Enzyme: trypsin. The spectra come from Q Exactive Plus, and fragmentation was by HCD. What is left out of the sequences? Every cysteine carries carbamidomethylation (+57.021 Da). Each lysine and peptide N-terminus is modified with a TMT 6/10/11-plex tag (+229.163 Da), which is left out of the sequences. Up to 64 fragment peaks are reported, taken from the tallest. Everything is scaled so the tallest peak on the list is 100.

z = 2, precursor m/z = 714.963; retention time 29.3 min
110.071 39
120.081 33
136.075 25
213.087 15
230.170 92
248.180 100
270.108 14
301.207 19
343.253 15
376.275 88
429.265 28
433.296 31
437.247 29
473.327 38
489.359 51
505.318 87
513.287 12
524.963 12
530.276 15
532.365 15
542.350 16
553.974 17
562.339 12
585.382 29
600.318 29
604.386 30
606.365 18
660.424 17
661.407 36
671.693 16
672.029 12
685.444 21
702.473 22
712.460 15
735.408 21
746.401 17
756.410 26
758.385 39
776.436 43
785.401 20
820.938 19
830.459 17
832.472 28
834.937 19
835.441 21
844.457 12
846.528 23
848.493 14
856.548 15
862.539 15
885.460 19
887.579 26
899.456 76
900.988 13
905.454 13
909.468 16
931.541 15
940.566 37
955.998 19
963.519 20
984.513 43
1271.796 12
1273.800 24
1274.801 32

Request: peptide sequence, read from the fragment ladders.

A neutral mass of 1427.911 Da follows from the precursor at m/z 714.963 with charge 2+.

y-ion series, C-terminus onward, starting at 19.018 (water plus a proton):
y1 376.275: +357.257 = K(+229.16)
y2 489.359: +113.084 = L/I
y3 604.386: +115.027 = D
y? 887.579: +283.193 = an unread stretch
MH+ exceeds the last y ion by 541.34, corresponding to an unread stretch

b ladder, starting at 1.007 for a proton, read from the N-terminus:
b1 301.207: +300.200 = A with the terminal +229.16
b2 429.265: +128.058 = Q
b3 542.350: +113.085 = L/I
b5 712.460: +170.110 = a gap that could be A + V, or G + L/I
b7 940.566: +228.106 = a gap that could be D + L/I, or E + V, or M + P
From the last b ion up to MH+ less water: 470.34 = a gap that could be K(+229.16) + L/I

Across the two ladders, b 712.460 to the complement of y 604.386: 113.08 = L/I

That gives AQL<gap 170.110>LDLK; these steps do not settle the rest. Mass does not tell L from I, so L stands for either.

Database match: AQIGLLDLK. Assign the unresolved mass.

170.110 = GL (calculated 170.106)
The peptide's calculated mass is 1427.912 Da.

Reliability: very high
Matched peaks:
ion	m/z
cleaved tag	230.170
b1	301.207
y1	376.275
b2	429.265
y2	489.359
b3	542.350
y3	604.386
b5	712.460
y6	887.579
b7	940.566